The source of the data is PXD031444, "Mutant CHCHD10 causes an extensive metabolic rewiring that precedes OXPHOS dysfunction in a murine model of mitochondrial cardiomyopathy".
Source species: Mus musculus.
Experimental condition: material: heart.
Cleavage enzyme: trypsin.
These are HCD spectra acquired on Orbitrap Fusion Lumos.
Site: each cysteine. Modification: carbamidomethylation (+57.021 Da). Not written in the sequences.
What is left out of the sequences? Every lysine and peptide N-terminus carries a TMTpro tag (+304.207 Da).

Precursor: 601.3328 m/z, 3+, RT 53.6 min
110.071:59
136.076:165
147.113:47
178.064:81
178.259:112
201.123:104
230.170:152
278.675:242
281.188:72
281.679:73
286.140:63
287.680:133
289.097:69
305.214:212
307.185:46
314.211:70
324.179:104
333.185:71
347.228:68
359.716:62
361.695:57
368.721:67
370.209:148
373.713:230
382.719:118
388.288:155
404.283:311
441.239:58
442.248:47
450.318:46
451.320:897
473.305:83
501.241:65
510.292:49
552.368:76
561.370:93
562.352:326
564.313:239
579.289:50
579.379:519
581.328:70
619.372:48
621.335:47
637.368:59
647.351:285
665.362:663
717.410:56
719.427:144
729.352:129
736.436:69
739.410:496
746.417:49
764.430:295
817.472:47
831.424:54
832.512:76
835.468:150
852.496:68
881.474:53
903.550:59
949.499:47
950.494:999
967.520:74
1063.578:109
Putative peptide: VCTVADLCQK, very strong, 99%
Chemical formula: C64[13C]14H134N16[15N]4O23S2; Theoretical neutral mass: 1800.9723 Da; Error: +2.4 ppm; Explained intensity: 66%; Bonds covered: 9 of 9; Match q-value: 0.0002; Measured neutral mass: 1800.977 Da; Order not fixed by the main ion series: none
Ions assigned:
451.32  y(1)
579.38  y(2)
739.41  y(3)
370.21  y(3)(2+)
852.50  y(4)
967.52  y(5)
404.28  b(1)
564.31  b(2)
665.36  b(3)
764.43  b(4)
835.47  b(5)
950.49  b(6)
1063.58  b(7)
561.37  y(2)-18
562.35  y(2)-17
281.68  y(2)-17(2+)
361.70  y(3)-17(2+)
647.35  b(3)-18
746.42  b(4)-18
637.37  a(3)
736.44  a(4)
201.12  TV internal
286.14  VAD internal
289.10  CQ internal
305.21  cleaved tag